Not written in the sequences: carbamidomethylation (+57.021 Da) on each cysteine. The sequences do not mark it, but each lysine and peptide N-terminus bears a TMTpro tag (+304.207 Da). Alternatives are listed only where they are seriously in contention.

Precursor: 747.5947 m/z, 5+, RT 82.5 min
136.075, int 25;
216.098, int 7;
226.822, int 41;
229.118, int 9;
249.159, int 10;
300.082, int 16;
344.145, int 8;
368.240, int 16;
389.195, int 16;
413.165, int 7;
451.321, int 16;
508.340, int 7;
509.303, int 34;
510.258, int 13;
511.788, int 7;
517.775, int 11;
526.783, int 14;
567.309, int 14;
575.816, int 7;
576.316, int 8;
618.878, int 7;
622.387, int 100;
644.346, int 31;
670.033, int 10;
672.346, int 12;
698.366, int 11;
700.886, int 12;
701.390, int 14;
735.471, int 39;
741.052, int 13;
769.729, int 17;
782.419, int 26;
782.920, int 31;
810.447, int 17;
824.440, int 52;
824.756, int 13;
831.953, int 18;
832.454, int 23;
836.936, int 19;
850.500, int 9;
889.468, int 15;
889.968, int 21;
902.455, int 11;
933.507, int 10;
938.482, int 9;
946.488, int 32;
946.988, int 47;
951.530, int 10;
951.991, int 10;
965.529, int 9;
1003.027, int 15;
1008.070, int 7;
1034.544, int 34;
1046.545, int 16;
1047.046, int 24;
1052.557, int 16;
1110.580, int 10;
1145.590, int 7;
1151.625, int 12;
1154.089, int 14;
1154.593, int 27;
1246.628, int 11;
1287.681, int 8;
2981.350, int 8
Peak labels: 136.075 = imm(Y), 216.098 = internal SGA, 229.118 = internal ID, 344.145 = internal IDD, 509.303 = b2+, 511.788 = y5++, 567.309 = y6-NH3++, 575.816 = y6++, 576.316 = y6++ iso1, 622.387 = b3+, 644.346 = y7++, 700.886 = y8++, 701.390 = y8++ iso1, 735.471 = b4+, 769.729 = y17+++, 782.419 = y9++, 782.920 = y9++ iso1, 831.953 = y10++, 832.454 = y10++ iso1, 850.500 = b5+, 889.468 = y11++, 889.968 = y11++ iso1, 946.488 = y12++, 946.988 = y12++ iso1, 965.529 = b6+, 1003.027 = y13++, 1034.544 = b7-H2O+, 1046.545 = y14++, 1047.046 = y14++ iso1, 1052.557 = b7+, 1110.580 = y16++, 1151.625 = b8+, 1154.089 = y17++, 1154.593 = y17++ iso1, 1287.681 = y7+
First choice: GFIIDDSVLYSGASLNDVYLHQHDKYR (confident)
PTMs: only the fixed ones
Molecular formula: C157[13C]14H259N39[15N]4O50
Explained intensity: 65%
Backbone bonds with an ion: 19 of 26
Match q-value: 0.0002
Order not shown by the fragments: G1-F2, L9-Y10, G12-A13, H23-R27

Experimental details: Protein digestion was performed with trypsin. Source instrument: Orbitrap Fusion Lumos.